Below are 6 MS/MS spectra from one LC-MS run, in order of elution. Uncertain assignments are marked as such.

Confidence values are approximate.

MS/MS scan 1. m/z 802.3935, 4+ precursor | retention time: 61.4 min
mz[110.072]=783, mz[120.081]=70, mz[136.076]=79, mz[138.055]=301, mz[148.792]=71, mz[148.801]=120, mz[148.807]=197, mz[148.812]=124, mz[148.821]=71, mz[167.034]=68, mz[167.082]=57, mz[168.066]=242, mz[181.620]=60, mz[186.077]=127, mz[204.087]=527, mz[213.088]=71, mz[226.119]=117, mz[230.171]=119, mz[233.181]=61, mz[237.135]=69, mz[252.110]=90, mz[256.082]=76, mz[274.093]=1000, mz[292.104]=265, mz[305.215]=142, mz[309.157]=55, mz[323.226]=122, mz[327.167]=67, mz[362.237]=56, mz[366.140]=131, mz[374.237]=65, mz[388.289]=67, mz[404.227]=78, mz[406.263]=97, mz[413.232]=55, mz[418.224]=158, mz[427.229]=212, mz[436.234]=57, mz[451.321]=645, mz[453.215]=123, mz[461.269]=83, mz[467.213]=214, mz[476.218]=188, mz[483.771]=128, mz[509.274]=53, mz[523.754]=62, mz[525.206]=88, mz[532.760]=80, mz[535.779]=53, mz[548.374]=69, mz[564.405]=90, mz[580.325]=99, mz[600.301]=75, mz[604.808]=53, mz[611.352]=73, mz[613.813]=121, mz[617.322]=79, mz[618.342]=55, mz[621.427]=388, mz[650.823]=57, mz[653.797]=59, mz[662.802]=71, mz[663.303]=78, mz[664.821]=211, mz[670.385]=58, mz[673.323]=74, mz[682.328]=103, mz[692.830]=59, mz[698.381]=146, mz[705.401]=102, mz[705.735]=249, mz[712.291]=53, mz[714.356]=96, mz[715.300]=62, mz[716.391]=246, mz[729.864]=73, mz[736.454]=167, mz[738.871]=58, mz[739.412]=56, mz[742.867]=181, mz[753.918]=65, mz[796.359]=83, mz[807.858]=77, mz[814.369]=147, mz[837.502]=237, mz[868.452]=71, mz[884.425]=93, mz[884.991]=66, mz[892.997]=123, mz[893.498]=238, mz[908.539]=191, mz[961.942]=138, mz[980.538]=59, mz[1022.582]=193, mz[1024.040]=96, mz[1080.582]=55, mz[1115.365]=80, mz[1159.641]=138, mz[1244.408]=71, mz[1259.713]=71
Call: [+304.2071]-S[+79.9663]SSS[+79.9663]VHLMEPQTTVVHNATDGIK[+304.2071] [0.35]; or [+304.2071]-S[+79.9663]SS[+79.9663]SVHLMEPQTTVVHNATDGIK[+304.2071] [0.30]; or [+304.2071]-SS[+79.9663]SS[+79.9663]VHLMEPQTTVVHNATDGIK[+304.2071] [0.15]; or [+304.2071]-SSS[+79.9663]S[+79.9663]VHLMEPQTTVVHNATDGIK[+304.2071] [0.10]
Organism: Mus musculus
Measured neutral mass: 3205.545 Da
Peak assignments (best match): 110.07 = imm H; 305.22 = tag ion; 309.16 = PQT-18 internal; 327.17 = PQT internal; 451.32 = y1; 461.27 = b2-98; 476.22 = b6-98^2+; 525.21 = b6^2+; 532.76 = b7-98^2+; 564.41 = y2; 580.33 = y8^2+; 621.43 = y3; 662.80 = b9-98^2+; 663.30 = b9-98^2+ 13C; 670.39 = y10-18^2+; 715.30 = b4-98; 736.45 = y4; 814.37 = b5-98; 837.50 = y5; 893.00 = y14^2+; 893.50 = y14^2+ 13C; 908.54 = y6; 1022.58 = y7; 1159.64 = y8

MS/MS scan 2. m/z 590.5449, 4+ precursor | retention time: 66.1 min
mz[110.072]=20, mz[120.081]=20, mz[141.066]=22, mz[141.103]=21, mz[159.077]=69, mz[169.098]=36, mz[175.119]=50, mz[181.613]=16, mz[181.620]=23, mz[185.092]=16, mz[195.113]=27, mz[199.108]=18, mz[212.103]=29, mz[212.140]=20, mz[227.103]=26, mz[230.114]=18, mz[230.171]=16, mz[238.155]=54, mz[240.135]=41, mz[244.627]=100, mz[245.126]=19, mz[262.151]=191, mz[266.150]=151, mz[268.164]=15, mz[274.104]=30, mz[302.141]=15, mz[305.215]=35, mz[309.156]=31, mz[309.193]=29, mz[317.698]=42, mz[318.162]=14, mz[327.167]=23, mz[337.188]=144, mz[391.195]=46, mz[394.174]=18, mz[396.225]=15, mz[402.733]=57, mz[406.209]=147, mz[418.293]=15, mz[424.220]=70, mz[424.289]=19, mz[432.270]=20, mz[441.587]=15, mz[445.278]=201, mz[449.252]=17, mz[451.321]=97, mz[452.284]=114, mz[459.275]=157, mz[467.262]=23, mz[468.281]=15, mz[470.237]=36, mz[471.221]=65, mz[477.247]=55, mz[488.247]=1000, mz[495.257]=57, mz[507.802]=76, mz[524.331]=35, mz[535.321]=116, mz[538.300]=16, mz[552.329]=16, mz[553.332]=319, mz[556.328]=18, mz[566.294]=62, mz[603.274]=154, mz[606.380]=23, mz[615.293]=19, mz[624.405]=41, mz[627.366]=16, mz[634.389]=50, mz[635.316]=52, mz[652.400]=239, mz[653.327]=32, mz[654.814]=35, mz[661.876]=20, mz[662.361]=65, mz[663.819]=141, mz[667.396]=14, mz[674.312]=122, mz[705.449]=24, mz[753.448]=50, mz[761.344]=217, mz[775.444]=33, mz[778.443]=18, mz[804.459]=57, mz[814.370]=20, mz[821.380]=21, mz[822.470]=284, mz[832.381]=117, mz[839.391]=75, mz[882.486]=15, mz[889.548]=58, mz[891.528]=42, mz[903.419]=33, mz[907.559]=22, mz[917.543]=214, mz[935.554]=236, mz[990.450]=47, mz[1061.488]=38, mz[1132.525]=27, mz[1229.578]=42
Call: [+304.2071]-FTVTS[+79.9663]LPPAASAASADPESR [0.98]
Modifications: a TMTpro tag on the N-terminus and phosphorylation on S5
Calculated monoisotopic mass: 2358.1429 Da
Organism: Mus musculus
Measured neutral mass: 2358.150 Da
Order taken from the database: S5-L6
Peak assignments: 120.08 = imm F; 141.07 = AS-18 internal; 141.10 = PA-28 internal; 159.08 = AS internal; 169.10 = PA internal; 175.12 = y1; 195.11 = PP internal; 199.11 = PE-28 internal; 212.10 = AAS-18 internal; 227.10 = PE internal; 230.11 = AAS internal; 240.14 = PAA internal; 244.63 = y4^2+; 245.13 = y2-17; 262.15 = y2; 266.15 = PPA internal; 274.10 = SAD internal; 302.14 = y5^2+; 305.22 = tag ion; 327.17 = PAAS internal; 337.19 = PPAA internal; 391.20 = y3; 424.22 = PPAAS internal; 424.29 = a1; 452.28 = b1; 470.24 = y4-18; 471.22 = y4-17; 488.25 = y4; 495.26 = PPAASA internal; 535.32 = b2-18; 553.33 = b2; 603.27 = y5; 615.29 = y13^2+; 624.41 = a3; 634.39 = b3-18; 652.40 = b3; 654.81 = y14-18^2+; 663.82 = y14^2+; 674.31 = y6; 753.45 = b4; 761.34 = y7; 814.37 = y8-18; 822.47 = b5-98; 832.38 = y8; 903.42 = y9; 935.55 = b6-98; 990.45 = y10; 1061.49 = y11; 1132.53 = y12; 1229.58 = y13

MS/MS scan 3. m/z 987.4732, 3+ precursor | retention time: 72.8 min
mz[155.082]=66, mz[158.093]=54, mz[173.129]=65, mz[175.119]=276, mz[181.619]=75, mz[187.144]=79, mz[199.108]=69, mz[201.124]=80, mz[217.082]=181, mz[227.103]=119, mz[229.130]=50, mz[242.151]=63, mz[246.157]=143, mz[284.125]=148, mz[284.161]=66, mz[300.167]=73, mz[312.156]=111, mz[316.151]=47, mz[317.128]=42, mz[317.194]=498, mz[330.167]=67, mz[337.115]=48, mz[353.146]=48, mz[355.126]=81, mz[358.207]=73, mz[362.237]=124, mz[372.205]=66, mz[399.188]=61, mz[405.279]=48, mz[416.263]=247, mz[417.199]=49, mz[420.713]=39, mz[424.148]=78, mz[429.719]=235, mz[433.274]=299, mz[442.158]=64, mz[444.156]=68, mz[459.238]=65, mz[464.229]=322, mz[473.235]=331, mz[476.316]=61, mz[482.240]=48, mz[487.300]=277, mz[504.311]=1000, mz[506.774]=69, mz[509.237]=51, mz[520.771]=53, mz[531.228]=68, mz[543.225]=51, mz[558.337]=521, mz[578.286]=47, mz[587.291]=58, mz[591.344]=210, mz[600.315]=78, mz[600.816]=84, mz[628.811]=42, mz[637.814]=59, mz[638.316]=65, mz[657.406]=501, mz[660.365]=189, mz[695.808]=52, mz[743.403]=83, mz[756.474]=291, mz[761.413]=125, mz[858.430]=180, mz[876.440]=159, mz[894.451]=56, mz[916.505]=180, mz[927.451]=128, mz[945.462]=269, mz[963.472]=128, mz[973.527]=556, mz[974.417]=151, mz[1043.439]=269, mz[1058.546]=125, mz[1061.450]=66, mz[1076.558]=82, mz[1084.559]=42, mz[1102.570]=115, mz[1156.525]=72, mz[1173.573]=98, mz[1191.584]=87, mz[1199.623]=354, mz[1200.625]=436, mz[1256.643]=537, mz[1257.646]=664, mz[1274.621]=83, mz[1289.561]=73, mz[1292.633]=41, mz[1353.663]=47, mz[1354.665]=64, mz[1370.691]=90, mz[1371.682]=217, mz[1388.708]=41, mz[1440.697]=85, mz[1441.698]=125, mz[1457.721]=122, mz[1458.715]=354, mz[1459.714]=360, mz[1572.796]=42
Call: [+304.2071]-GAASS[+79.9663]TDSLDTLSNGPEGC[+57.0215]VVAAVAAR [0.85]; or [+304.2071]-GAASST[+79.9663]DSLDTLSNGPEGC[+57.0215]VVAAVAAR [0.10]
Modifications: a TMTpro tag on the N-terminus, phosphorylation on S5 and carbamidomethylation on C19
Calculated monoisotopic mass: 2959.3919 Da
Organism: Mus musculus
Measured neutral mass: 2959.398 Da
Order taken from the database: S5-D7, L9-D10, T11-L12
Peak assignments (best match): 155.08 = GP internal; 158.09 = y1-17; 173.13 = SL-28 internal; 175.12 = y1; 199.11 = PE-28 internal; 201.12 = SL internal; 217.08 = TD internal; 227.10 = PE internal; 229.13 = y2-17; 242.15 = VAA internal; 246.16 = y2; 284.13 = GPE internal; 300.17 = y3-17; 312.16 = LDT-18 internal; 316.15 = DSL internal; 317.13 = GC[+57.0215]V internal; 317.19 = y3; 330.17 = LDT internal; 362.24 = b1; 405.28 = a2; 416.26 = y4; 417.20 = TDSL internal; 433.27 = b2; 444.16 = PEGC[+57.0215] internal; 476.32 = a3; 487.30 = y5; 504.31 = b3; 543.23 = PEGC[+57.0215]V internal; 558.34 = y6; 591.34 = b4; 600.32 = y12^2+; 600.82 = y12^2+ 13C; 657.41 = y7; 660.37 = b5-98; 756.47 = y8; 761.41 = b6-98; 876.44 = b7-98; 916.51 = y9; 963.47 = b8-98; 973.53 = y10; 974.42 = b7; 1043.44 = b8-18; 1061.45 = b8; 1076.56 = b9-98; 1084.56 = y11-18; 1102.57 = y11; 1156.53 = b9-18; 1191.58 = b10-98; 1199.62 = y12; 1200.63 = y12 13C; 1256.64 = y13; 1257.65 = y13 13C; 1289.56 = b10; 1292.63 = b11-98; 1353.66 = y14-17; 1354.67 = y14-17 13C; 1370.69 = y14; 1440.70 = y15-17; 1441.70 = y15-17 13C; 1457.72 = y15

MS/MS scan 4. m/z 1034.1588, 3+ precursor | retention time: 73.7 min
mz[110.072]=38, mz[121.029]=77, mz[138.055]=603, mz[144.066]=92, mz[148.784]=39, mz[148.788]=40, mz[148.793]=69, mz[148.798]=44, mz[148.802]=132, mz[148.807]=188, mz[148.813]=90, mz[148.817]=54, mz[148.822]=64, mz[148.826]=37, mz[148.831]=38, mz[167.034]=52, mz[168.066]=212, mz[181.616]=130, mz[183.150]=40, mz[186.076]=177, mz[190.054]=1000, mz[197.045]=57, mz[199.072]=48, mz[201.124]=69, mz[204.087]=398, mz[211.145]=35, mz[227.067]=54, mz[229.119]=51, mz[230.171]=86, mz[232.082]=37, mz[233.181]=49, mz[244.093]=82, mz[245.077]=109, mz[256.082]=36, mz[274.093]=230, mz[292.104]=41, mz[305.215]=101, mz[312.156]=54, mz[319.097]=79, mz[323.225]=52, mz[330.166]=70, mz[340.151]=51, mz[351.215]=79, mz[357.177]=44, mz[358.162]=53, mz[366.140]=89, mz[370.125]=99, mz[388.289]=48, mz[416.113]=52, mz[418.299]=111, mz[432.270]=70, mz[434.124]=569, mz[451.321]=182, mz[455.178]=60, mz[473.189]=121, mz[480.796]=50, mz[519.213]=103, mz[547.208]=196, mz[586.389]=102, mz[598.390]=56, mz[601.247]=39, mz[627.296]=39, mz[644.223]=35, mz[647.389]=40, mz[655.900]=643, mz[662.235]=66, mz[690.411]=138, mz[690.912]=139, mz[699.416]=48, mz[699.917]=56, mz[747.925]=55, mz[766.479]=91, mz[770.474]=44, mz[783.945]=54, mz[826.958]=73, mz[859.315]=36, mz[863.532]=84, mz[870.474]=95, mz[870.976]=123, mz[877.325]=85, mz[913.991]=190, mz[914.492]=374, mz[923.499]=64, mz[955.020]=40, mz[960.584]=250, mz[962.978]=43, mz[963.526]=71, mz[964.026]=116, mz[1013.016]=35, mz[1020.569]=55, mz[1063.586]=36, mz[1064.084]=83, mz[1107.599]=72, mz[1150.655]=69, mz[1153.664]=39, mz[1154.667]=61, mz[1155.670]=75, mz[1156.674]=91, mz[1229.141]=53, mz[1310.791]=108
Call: [+42.0106]-M[+15.9949]EDIDQSSLVSSSADS[+79.9663]PPRPPPAFK[+304.2071] [0.95]
Modifications: acetylation on the N-terminus, oxidation on M1, phosphorylation on S16 and a TMTpro tag on K25
Calculated monoisotopic mass: 3099.4433 Da
Organism: Mus musculus
Measured neutral mass: 3099.455 Da
Order taken from the database: Q6-S7, S8-V10, S11-S16, P17-R19, P22-A23
Peak assignments: 190.05 = b1; 305.22 = tag ion; 319.10 = b2; 340.15 = EDI-18 internal; 351.22 = PPR internal; 357.18 = IDQ internal; 358.16 = EDI internal; 370.13 = b3-64; 416.11 = b3-18; 432.27 = y5^2+; 434.12 = b3; 451.32 = y1; 473.19 = EDID internal; 480.80 = y6^2+; 519.21 = a4; 547.21 = b4; 598.39 = y2; 644.22 = b5-18; 647.39 = y9-17^2+; 655.90 = y9^2+; 662.24 = b5; 690.41 = y10-98^2+; 690.91 = y10-98^2+ 13C; 747.93 = y11-98^2+; 766.48 = y4; 826.96 = y13-98^2+; 859.32 = b7-18; 863.53 = y5; 870.47 = y14-98^2+; 870.98 = y14-98^2+ 13C; 877.33 = b7; 913.99 = y15-98^2+; 914.49 = y15-98^2+ 13C; 960.58 = y6; 962.98 = y15^2+; 963.53 = y16-98^2+; 964.03 = y16-98^2+ 13C; 1063.59 = y18-98^2+; 1064.08 = y18-98^2+ 13C; 1310.79 = y9

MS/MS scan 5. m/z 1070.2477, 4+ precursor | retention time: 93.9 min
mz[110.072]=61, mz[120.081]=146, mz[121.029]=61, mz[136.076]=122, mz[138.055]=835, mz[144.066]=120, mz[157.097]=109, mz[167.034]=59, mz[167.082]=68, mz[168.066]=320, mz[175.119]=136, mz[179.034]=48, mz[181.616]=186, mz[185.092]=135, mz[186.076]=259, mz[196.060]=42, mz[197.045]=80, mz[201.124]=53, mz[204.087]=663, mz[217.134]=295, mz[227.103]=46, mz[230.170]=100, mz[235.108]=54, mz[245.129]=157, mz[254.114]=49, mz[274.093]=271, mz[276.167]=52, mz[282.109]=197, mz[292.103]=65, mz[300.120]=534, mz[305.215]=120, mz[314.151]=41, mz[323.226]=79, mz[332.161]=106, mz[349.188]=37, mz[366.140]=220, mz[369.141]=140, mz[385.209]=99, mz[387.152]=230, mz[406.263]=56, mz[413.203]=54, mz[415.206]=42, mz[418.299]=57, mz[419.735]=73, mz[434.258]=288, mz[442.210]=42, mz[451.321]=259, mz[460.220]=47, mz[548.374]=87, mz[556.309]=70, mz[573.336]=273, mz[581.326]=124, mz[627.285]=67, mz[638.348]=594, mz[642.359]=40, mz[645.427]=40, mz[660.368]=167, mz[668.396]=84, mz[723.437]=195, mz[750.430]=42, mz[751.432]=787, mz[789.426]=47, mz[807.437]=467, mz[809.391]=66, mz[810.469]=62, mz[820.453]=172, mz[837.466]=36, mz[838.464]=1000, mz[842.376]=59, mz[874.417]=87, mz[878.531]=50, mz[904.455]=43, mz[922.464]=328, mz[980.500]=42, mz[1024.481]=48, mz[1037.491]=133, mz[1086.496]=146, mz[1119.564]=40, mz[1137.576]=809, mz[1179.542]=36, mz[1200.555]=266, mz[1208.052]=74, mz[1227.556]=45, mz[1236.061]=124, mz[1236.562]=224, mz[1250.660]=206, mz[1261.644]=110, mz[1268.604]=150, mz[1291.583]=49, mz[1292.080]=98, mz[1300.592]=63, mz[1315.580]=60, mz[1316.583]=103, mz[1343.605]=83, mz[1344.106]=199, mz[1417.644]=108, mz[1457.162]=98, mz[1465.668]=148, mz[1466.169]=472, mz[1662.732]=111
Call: [+304.2071]-EFGISPSDIPFSQGGGSRPDLS[+79.9663]PSYDYDDFSPSITR [0.70]; or [+304.2071]-EFGISPSDIPFSQGGGS[+79.9663]RPDLSPSYDYDDFSPSITR [0.20]
Organism: Mus musculus
Measured neutral mass: 4276.962 Da
Peak assignments (best match): 120.08 = imm F; 136.08 = imm Y; 157.10 = SP-28 internal; 167.08 = SP-18 internal; 175.12 = y1; 185.09 = SP internal; 201.12 = IS internal; 217.13 = PF-28 internal; 235.11 = FS internal; 245.13 = PF internal; 276.17 = y2; 282.11 = PSD-18 internal; 300.12 = PSD internal; 305.22 = tag ion; 314.15 = PFS-18 internal; 332.16 = PFS internal; 385.21 = ISPS internal; 387.15 = SPSD internal; 406.26 = a1; 413.20 = PSDI internal; 434.26 = b1; 460.22 = PFSQ internal; 556.31 = y5-17; 573.34 = y5; 581.33 = b2; 638.35 = b3; 642.36 = y6-18; 660.37 = y6; 723.44 = a4; 751.43 = b4; 789.43 = y7-18; 807.44 = y7; 810.47 = a5; 820.45 = b5-18; 838.46 = b5; 904.46 = y8-18; 922.46 = y8; 1037.49 = y9; 1119.56 = b8-18; 1137.58 = b8; 1200.56 = y10; 1236.06 = y23-98^2+; 1236.56 = y23-98^2+ 13C; 1250.66 = b9; 1315.58 = y11; 1343.61 = y25-98^2+; 1344.11 = y25-98^2+ 13C; 1465.67 = y27-98^2+; 1466.17 = y27-98^2+ 13C; 1662.73 = y14

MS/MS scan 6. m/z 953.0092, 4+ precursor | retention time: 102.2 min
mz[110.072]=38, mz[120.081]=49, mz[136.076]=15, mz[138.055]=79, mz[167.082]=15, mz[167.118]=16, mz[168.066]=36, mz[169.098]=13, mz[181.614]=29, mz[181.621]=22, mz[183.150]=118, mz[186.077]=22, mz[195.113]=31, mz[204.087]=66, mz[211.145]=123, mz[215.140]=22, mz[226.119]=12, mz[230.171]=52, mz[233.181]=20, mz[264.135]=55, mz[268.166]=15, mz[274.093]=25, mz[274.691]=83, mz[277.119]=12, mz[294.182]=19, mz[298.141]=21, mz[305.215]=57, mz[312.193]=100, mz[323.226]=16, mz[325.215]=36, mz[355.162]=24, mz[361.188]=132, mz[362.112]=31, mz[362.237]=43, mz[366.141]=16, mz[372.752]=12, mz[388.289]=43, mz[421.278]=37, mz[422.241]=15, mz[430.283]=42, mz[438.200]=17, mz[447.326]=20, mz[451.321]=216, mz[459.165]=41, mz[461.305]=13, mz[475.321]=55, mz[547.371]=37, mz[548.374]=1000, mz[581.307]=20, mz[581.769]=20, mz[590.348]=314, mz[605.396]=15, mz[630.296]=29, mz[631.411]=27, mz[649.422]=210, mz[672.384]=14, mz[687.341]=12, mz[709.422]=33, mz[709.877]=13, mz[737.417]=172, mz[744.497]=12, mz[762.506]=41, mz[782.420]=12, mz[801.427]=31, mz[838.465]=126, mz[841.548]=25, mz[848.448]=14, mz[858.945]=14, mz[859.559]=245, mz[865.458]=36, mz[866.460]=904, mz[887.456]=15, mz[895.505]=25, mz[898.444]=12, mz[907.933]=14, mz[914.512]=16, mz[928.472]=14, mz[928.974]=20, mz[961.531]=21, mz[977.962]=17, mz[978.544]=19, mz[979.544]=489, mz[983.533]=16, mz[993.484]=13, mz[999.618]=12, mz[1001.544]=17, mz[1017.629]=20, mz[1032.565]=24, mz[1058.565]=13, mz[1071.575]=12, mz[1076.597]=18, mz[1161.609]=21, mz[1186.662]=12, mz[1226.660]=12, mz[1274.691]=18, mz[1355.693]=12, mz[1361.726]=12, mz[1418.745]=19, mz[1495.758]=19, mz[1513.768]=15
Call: [+304.2071]-GLDFEIPPPS[+79.9663]PPLNLHELSGPAEGTPLTPK[+304.2071] [0.80]; or [+304.2071]-GLDFEIPPPSPPLNLHELS[+79.9663]GPAEGTPLTPK[+304.2071] [0.10]
Organism: Mus musculus
Measured neutral mass: 3808.008 Da
Peak assignments (best match): 110.07 = imm H; 120.08 = imm F; 167.12 = PP-28 internal; 169.10 = PA internal; 183.15 = IP-28 internal; 195.11 = PP internal; 211.15 = IP internal; 215.14 = LT internal; 226.12 = GPA internal; 274.69 = y2^2+; 277.12 = FE internal; 294.18 = TPL-18 internal; 298.14 = PAE internal; 305.22 = tag ion; 312.19 = TPL internal; 325.22 = y3^2+; 355.16 = GPAE internal; 362.11 = PPS[+79.9663] internal; 362.24 = b1; 372.75 = y4-18^2+; 421.28 = y5-18^2+; 422.24 = PPLN internal; 430.28 = y5^2+; 447.33 = a2; 451.32 = y1; 459.17 = PPPS[+79.9663] internal; 475.32 = b2; 548.37 = y2; 590.35 = b3; 631.41 = y3-18; 649.42 = y3; 672.38 = PPLNLH internal; 709.42 = a4; 737.42 = b4; 744.50 = y4-18; 762.51 = y4; 838.47 = a5; 841.55 = y5-18; 848.45 = b5-18; 859.56 = y5; 866.46 = b5; 961.53 = b6-18; 979.54 = b6; 999.62 = y7-18; 1017.63 = y7; 1076.60 = b7; 1186.66 = y20^2+

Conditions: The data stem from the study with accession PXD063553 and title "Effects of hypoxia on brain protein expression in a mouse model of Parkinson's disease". The sample was sourced from Mus musculus. Substantia nigra lysed in urea/SDS EPPS buffer, reduced, alkylated, SP3 cleanup, Lys-C/trypsin digestion, TMTpro labelling and pooling; Fe-NTA phosphopeptide enrichment, flow-through for total proteome with basic reversed-phase fractionation; Orbitrap Fusion Lumos/Eclipse LC-MS/MS. Peptides were generated by digestion with trypsin. Fragmentation used: HCD.